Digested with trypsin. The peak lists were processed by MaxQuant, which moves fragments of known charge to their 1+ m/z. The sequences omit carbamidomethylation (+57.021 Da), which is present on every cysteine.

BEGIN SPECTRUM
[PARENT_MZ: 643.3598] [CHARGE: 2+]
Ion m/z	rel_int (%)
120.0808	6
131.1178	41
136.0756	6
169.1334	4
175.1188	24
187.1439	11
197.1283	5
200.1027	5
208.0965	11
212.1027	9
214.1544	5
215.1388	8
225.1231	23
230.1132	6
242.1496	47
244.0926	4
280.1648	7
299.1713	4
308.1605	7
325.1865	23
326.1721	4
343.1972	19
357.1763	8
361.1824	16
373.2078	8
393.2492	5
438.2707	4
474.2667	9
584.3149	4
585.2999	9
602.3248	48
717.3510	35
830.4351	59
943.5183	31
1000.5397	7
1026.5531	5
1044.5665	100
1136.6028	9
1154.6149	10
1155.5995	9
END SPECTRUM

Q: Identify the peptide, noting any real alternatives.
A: IQTILDQIGER
Assignment confidence: 0.99
Other possibilities: -

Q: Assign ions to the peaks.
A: 1044.5665 -> y9 | 830.4351 -> y7 | 602.3248 -> y5 | 242.1496 -> b2 | 717.3510 -> y6 | 943.5183 -> y8 | 175.1188 -> y1 | 225.1231 -> b2-NH3 | 325.1865 -> b3-H2O | 343.1972 -> b3 | 361.1824 -> y3 | 187.1439 -> TI-CO internal | 1154.6149 -> y10-H2O | 474.2667 -> y4 | 1155.5995 -> y10-NH3 | 212.1027 -> QT-H2O internal | 585.2999 -> y5-NH3 | 357.1763 -> LDQ internal | 215.1388 -> TI internal | 230.1132 -> QT internal | 197.1283 -> TI-H2O internal | 214.1544 -> a2 | 1026.5531 -> y9-H2O | 244.0926 -> DQ internal | 299.1713 -> QIG internal | 326.1721 -> b3-NH3 | 438.2707 -> b4-H2O | 584.3149 -> y5-H2O

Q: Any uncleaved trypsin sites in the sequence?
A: None.

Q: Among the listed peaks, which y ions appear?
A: y1, y3, y4, y5, y6, y7, y8 and y9.

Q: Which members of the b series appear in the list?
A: b2 and b3.

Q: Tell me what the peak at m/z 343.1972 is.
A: The ion observed at m/z 343.1972 is b3. It represents the first 3 residues (IQT), charge 1+.